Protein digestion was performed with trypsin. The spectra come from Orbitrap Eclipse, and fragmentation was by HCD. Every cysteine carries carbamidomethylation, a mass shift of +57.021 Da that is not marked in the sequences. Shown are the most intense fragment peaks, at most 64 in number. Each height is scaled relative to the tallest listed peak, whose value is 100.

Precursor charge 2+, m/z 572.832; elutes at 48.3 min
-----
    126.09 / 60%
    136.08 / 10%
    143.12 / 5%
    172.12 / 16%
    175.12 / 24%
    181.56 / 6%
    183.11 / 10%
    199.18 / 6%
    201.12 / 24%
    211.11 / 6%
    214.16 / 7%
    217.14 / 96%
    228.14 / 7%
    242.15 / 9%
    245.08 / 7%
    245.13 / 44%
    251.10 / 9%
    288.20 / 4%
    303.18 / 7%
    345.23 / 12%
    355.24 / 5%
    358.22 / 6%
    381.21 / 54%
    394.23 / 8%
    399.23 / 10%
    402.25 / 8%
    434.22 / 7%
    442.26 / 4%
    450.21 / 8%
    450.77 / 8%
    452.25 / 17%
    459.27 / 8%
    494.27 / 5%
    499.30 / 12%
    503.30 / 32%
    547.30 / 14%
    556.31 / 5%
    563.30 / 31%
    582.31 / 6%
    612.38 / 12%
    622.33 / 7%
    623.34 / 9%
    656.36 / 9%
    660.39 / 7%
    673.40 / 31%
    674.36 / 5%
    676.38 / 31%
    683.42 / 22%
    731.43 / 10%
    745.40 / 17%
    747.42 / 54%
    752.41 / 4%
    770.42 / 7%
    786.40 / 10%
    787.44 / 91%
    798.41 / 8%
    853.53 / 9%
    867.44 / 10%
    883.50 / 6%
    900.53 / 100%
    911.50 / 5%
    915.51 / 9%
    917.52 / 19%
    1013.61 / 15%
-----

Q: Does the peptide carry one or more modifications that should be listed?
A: Yes, the peptide carries acetylation on K5.

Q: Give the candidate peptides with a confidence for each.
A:
#1 MLLNK[Acetyl]TNLR | 99%

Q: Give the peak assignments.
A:
- 126.09: imm. K(ac)-NH3
- 143.12: imm. K(ac)
- 175.12: y1
- 217.14: a2
- 228.14: internal LN
- 245.13: b2
- 288.20: y2
- 358.22: b3
- 394.23: y6++
- 402.25: y3
- 442.26: y7-NH3++
- 450.77: y7++
- 503.30: y4
- 673.40: y5
- 770.42: y6-NH3
- 787.44: y6
- 883.50: y7-NH3
- 900.53: y7
- 1013.61: y8